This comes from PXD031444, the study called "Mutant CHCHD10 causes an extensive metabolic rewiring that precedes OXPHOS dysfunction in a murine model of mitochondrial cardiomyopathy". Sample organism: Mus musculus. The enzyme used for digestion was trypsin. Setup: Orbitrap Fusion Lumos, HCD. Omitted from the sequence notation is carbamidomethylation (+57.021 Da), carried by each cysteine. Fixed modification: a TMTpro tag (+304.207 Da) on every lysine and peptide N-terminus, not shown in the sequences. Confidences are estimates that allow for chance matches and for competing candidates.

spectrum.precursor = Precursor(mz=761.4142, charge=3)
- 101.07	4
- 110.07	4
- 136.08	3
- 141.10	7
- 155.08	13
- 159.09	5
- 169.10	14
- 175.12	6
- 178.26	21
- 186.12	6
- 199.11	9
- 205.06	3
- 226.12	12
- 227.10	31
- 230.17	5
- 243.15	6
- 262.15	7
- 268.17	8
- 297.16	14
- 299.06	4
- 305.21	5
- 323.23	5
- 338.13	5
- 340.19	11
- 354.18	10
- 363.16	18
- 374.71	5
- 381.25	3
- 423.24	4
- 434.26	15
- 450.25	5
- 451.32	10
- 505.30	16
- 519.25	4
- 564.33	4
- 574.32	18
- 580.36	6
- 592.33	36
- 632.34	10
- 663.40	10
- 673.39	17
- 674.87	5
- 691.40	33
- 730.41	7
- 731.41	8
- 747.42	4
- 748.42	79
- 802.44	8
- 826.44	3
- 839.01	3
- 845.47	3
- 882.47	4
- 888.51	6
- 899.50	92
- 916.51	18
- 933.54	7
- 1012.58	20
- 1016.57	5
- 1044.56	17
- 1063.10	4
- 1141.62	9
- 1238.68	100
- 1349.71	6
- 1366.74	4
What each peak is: 175.12 y1 | 262.15 y2 | 519.25 y4 | 632.34 y5 | 731.41 y6 | 802.44 y7 | 899.50 y8 | 450.25 y8++ | 1012.58 y9 | 1238.68 y11 | 1366.74 y12 | 434.26 b1 | 505.30 b2 | 592.33 b3 | 691.40 b4 | 748.42 b5 | 845.47 b6 | 916.51 b7 | 1044.56 b8 | 1141.62 b9 | 882.47 y8-NH3 | 1349.71 y12-NH3 | 674.87 y12-H2O++ | 574.32 b3-H2O | 673.39 b4-H2O | 730.41 b5-H2O | 564.33 a3 | 663.40 a4 | 888.51 a7 | 1016.57 a8 | 141.10 internal-PA-CO | 155.08 internal-GP | 169.10 internal-PA | 199.11 internal-PQ(deam)-CO | 226.12 internal-QP | 227.10 internal-PQ(deam) | 268.17 internal-PAV | 297.16 internal-PAQ | 340.19 internal-PQ(deam)L | 354.18 internal-GPAQ | 381.25 internal-LPAV | 101.07 imm Q | 305.21 whole tag
ID: EASVGPAQPQ(deam)LPAVLQESR [fairly high]
Modifications: deamidation on Q10 | Elemental formula: C93[13C]7H165N25[15N]2O33 | Monoisotopic mass: 2281.2239 Da | Mass error: -1.4 ppm | Explained intensity: 84% | Bonds covered: 17 of 18 | Taxon: Mus musculus | Residues the ladder does not order: Q16-E17